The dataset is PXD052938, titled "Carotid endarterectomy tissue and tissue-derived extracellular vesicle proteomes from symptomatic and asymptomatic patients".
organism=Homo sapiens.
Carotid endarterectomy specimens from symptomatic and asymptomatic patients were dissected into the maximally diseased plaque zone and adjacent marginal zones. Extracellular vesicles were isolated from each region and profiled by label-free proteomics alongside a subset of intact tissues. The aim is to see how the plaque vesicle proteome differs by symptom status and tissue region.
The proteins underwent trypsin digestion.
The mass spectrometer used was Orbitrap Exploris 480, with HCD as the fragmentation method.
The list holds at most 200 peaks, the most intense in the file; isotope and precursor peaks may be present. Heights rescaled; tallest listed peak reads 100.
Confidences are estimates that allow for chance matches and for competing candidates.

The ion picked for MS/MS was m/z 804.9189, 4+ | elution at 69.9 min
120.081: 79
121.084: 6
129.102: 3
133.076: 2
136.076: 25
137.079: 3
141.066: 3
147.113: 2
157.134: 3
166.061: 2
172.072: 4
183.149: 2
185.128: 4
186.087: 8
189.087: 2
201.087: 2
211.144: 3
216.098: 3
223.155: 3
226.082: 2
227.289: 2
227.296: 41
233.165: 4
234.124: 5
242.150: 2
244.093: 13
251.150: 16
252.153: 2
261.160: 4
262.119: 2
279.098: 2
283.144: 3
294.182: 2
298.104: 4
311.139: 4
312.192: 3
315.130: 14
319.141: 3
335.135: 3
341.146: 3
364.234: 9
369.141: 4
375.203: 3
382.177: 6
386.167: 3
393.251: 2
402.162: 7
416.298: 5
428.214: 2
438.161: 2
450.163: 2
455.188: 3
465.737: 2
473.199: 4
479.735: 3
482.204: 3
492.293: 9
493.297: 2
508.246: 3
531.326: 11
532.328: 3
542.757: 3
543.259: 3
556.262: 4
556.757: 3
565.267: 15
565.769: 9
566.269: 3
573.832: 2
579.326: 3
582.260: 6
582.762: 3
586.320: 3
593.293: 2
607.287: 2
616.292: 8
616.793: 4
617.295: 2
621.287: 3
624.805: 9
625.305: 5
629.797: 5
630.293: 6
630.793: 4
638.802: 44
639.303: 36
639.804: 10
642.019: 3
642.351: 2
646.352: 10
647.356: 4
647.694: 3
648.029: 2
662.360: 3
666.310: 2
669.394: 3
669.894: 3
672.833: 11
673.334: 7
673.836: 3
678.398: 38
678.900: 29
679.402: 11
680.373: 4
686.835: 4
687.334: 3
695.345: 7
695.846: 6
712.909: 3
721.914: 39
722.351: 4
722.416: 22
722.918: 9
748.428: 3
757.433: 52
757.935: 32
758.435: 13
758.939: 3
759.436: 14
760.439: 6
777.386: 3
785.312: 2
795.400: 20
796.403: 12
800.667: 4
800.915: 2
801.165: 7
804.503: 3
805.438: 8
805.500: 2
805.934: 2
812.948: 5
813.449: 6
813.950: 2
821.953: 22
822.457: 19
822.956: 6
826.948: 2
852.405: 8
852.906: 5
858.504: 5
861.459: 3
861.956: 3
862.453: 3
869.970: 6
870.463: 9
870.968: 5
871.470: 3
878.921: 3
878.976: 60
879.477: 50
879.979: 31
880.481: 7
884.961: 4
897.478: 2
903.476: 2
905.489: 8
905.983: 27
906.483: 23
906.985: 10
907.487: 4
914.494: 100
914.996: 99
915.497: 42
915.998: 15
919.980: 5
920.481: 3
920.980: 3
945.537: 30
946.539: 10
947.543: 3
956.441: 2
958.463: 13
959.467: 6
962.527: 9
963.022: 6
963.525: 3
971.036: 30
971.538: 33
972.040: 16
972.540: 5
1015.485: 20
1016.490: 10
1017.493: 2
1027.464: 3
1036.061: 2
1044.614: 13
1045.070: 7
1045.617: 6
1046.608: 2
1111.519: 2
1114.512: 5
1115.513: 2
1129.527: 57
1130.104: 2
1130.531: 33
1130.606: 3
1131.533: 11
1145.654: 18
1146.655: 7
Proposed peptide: LHLQSTDYGNFLANEASPLTVSVIDDRLK
Posterior probability: 0.99
Close rivals: none in contention
Molecular formula: C142H226N38O47 | Calculated mass: 3215.6463 Da | Mass error: +0.1 ppm | Cleavages seen: 25 of 28 | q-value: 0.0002 | Protein match: V-type proton ATPase subunit d 1 (ATP6V0D1, P61421) | Location: 47-75 | Residues whose order the peaks leave open: L1-H2, P18-L19, R27-L28
Identified fragments: [(120.081, "F immonium"), (121.084, "F immonium M+1"), (129.102, "y1-H2O+"), (136.076, "Y immonium"), (137.079, "Y immonium M+1"), (147.113, "y1+"), (157.134, "int LA-CO"), (172.072, "int GN"), (183.149, "int PL-CO"), (185.128, "int LA"), (186.087, "int AN"), (189.087, "int ST"), (201.087, "int EA"), (211.144, "int PL"), (216.098, "int QS"), (223.155, "a2+"), (226.082, "int NE-H2O"), (233.165, "int FL-CO"), (234.124, "int NF-CO"), (242.150, "int LQ"), (244.093, "int NE"), (251.150, "b2+"), (252.153, "b2+ M+1"), (261.160, "int FL"), (262.119, "int NF"), (279.098, "int DY"), (294.182, "int PLT-H2O"), (312.192, "int PLT"), (315.130, "int ANE"), (319.141, "int GNF"), (335.135, "int YGN"), (364.234, "b3+"), (375.203, "int NFL"), (386.167, "int ANEA"), (402.162, "int NEAS"), (416.298, "y3+"), (428.214, "int LANE"), (450.163, "int DYGN"), (479.735, "b8++"), (482.204, "int YGNF"), (492.293, "b4+"), (493.297, "b4+ M+1"), (508.246, "b9++"), (531.326, "y4+"), (532.328, "y4+ M+1"), (556.262, "b10-H2O++"), (556.757, "b10-NH3++"), (565.267, "b10++"), (565.769, "b10++ M+1"), (566.269, "b10++ M+2"), (579.326, "b5+"), (586.320, "y16+++"), (629.797, "b11-H2O++"), (630.293, "b11-NH3++"), (630.793, "b11-NH3++ M+1"), (638.802, "b11++"), (639.303, "b11++ M+1"), (639.804, "b11++ M+2"), (646.352, "y5+"), (647.356, "y5+ M+1"), (662.360, "b6-H2O+"), (669.394, "y12-H2O++"), (669.894, "y12-H2O++ M+1"), (678.398, "y12++"), (678.900, "y12++ M+1"), (679.402, "y12++ M+2"), (680.373, "b6+"), (686.835, "b12-NH3++"), (687.334, "b12-NH3++ M+1"), (695.345, "b12++"), (695.846, "b12++ M+1"), (712.909, "y13-H2O++"), (721.914, "y13++"), (722.351, "b13-NH3++"), (722.416, "y13++ M+1"), (722.918, "y13++ M+2"), (748.428, "y14-H2O++"), (757.433, "y14++"), (757.935, "y14++ M+1"), (758.435, "y14++ M+2"), (758.939, "y14++ M+3"), (759.436, "y6+"), (760.439, "y6+ M+1"), (777.386, "b7-H2O+"), (795.400, "b7+"), (796.403, "b7+ M+1"), (800.667, "precursor-NH3++++"), (800.915, "precursor-NH3++++ M+1"), (801.165, "precursor-NH3++++ M+2"), (812.948, "y15-H2O++"), (813.449, "y15-NH3++"), (813.950, "y15-NH3++ M+1"), (821.953, "y15++"), (822.457, "y15++ M+1"), (822.956, "y15++ M+2"), (852.405, "b15++"), (852.906, "b15++ M+1"), (858.504, "y7+"), (869.970, "y16-H2O++"), (870.463, "y16-NH3++"), (870.968, "y16-NH3++ M+1"), (871.470, "y16-NH3++ M+2"), (878.921, "b16-H2O++"), (878.976, "y16++"), (879.477, "y16++ M+1"), (879.979, "y16++ M+2"), (880.481, "y16++ M+3"), (905.489, "y17-H2O++"), (905.983, "y17-NH3++"), (906.483, "y17-NH3++ M+1"), (906.985, "y17-NH3++ M+2"), (907.487, "y17-NH3++ M+3"), (914.494, "y17++"), (914.996, "y17++ M+1"), (915.497, "y17++ M+2"), (915.998, "y17++ M+3"), (945.537, "y8+"), (946.539, "y8+ M+1"), (947.543, "y8+ M+2"), (958.463, "b8+"), (959.467, "b8+ M+1"), (962.527, "y18-NH3++"), (963.022, "y18-NH3++ M+1"), (963.525, "y18-NH3++ M+2"), (971.036, "y18++"), (971.538, "y18++ M+1"), (972.040, "y18++ M+2"), (972.540, "y18++ M+3"), (1015.485, "b9+"), (1016.490, "b9+ M+1"), (1017.493, "b9+ M+2"), (1036.061, "y19-NH3++"), (1044.614, "y9+"), (1045.617, "y9+ M+1"), (1111.519, "b10-H2O+"), (1129.527, "b10+"), (1130.104, "y21++"), (1130.531, "b10+ M+1"), (1130.606, "y21++ M+1"), (1131.533, "b10+ M+2"), (1145.654, "y10+"), (1146.655, "y10+ M+1")]